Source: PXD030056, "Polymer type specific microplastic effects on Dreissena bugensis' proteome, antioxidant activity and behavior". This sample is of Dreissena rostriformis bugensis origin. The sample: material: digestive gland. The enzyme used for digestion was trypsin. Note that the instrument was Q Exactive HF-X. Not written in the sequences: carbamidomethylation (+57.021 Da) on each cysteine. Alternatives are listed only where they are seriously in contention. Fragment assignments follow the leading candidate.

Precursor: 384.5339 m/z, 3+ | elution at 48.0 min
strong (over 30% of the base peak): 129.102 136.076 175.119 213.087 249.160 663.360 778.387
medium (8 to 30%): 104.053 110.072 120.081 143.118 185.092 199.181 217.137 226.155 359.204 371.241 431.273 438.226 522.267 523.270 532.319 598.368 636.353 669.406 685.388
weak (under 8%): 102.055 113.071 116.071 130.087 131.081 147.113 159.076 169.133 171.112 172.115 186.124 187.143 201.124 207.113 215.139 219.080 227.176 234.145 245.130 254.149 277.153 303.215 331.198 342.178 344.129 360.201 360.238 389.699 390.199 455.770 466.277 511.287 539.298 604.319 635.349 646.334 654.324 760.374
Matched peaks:
ion	m/z
y1	175.119
y2	303.215
y3	360.238
y4	431.273
y5	532.319
y6	663.360
y7	778.387
y7++	389.699
y8++	438.226
b2	277.153
y6-NH3	646.334
y7-H2O	760.374
a2	249.160
internal-PD-CO	185.092
internal-GK	186.124
internal-PD	213.087
internal-PDM	344.129
imm. M	104.053
imm. Y	136.076
Ranked matches: {"YIPDMTAGKR": "99%"}
Monoisotopic mass: 1150.5805 Da; Precursor error: -0.5 ppm; Intensity explained: 55%; Bonds covered: 8 of 9; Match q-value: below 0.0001; Protein: Long-chain specific acyl-CoA dehydrogenase, mitochondrial (DPMN_077922, A0A9D3YPJ5); Position in protein: 153-162; Measured neutral mass: 1150.580 Da; Stretches of unproven order: Y1-I2